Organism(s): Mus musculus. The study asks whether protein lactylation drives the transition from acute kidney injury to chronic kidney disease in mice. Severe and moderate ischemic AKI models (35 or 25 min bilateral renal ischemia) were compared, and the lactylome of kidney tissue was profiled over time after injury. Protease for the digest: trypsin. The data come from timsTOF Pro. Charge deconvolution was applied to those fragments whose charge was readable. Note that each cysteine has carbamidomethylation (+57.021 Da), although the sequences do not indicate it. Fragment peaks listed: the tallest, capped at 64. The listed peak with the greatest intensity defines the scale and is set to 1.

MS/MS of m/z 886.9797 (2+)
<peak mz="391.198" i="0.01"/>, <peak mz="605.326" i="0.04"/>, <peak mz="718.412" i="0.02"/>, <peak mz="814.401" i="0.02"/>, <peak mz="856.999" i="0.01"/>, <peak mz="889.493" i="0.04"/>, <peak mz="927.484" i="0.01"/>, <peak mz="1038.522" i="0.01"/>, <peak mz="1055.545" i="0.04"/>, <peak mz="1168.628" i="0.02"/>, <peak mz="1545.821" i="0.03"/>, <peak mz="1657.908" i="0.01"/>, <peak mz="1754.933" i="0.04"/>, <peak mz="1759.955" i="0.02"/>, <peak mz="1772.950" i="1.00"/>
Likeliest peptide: NLYK(hib)IQLTDHTNVK (prob. 40%)
Precursor neutral mass: 1771.945 Da
Peak annotations: b3 = 391.198, b4 = 605.326, b5 = 718.412, y7 = 814.401, y8 = 927.484, y9-NH3 = 1038.522, y9 = 1055.545, y10 = 1168.628, y12 = 1545.821, precursor = 1772.950